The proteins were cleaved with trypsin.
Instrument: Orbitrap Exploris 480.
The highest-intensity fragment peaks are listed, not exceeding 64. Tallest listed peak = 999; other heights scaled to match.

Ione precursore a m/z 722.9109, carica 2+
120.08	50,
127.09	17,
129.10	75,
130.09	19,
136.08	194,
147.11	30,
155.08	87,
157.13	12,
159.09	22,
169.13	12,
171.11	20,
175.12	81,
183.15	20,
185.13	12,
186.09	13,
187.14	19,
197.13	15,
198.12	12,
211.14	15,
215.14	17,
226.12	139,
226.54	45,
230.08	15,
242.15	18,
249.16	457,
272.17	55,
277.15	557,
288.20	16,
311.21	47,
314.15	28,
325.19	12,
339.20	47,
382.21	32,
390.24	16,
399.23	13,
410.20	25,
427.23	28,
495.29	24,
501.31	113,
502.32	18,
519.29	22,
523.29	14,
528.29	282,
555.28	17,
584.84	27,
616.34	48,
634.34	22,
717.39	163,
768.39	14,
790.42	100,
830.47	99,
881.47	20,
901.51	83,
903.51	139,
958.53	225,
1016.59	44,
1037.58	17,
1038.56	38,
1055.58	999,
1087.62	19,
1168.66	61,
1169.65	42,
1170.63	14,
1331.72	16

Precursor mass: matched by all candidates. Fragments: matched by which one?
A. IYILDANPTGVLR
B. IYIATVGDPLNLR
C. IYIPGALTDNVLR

Answer: C
Count of matched b and y ions: 9 for A, 9 for B and 15 for C.

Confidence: confident, 99%
Peak annotations: 127.09 [int. PG-CO]; 136.08 [Imm-Y]; 155.08 [int. PG]; 157.13 [int. AL-CO]; 175.12 [y_1+]; 183.15 [int. IP-CO]; 185.13 [int. AL]; 187.14 [int. LT-CO]; 197.13 [int. LT-H2O]; 211.14 [int. IP]; 215.14 [int. LT]; 226.12 [int. PGA]; 230.08 [int. DN]; 249.16 [a_2+]; 277.15 [b_2+]; 288.20 [y_2+]; 339.20 [int. IPGA]; 390.24 [b_3+]; 501.31 [y_4+]; 519.29 [y_10-H2O++]; 528.29 [y_10++]; 555.28 [int. PGALTD]; 584.84 [y_11++]; 616.34 [y_5+]; 717.39 [y_6+]; 830.47 [y_7+]; 901.51 [y_8+]; 958.53 [y_9+]; 1038.56 [y_10-NH3+]; 1055.58 [y_10+]; 1168.66 [y_11+]; 1331.72 [y_12+]
Likely also present: LGANAILGVSMAVAR, 2+, precursor 721.91. Ions: 171.11 [b_2+]; 242.15 [b_3+]; 427.23 [b_5+]; 634.34 [y_6+]; 790.42 [y_8+]; 903.51 [y_9+]; 1016.59 [y_10+]; 1087.62 [y_11+]